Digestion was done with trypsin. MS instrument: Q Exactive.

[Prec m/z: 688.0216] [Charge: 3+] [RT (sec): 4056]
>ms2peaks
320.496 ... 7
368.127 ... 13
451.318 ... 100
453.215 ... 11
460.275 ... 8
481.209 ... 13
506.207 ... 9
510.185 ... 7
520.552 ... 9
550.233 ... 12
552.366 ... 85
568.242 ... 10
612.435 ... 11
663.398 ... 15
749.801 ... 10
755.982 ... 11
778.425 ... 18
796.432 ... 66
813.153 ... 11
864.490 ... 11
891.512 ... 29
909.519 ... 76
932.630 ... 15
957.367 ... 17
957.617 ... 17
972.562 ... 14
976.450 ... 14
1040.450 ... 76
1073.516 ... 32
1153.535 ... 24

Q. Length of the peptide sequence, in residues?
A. It contains 15 residues.

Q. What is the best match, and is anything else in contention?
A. M[Oxidation]YGISLC[Carbamidomethyl]QAILDETK[TMTpro] [0.99]

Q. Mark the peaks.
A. 368.127 b3+, 451.318 y1+, 453.215 a4+, 481.209 b4+, 550.233 b5-H2O+, 552.366 y2+, 568.242 b5+, 663.398 y3-H2O+, 778.425 y4-H2O+, 796.432 y4+, 891.512 y5-H2O+, 909.519 y5+, 976.450 b9-CH4SO+, 1040.450 b9+, 1153.535 b10+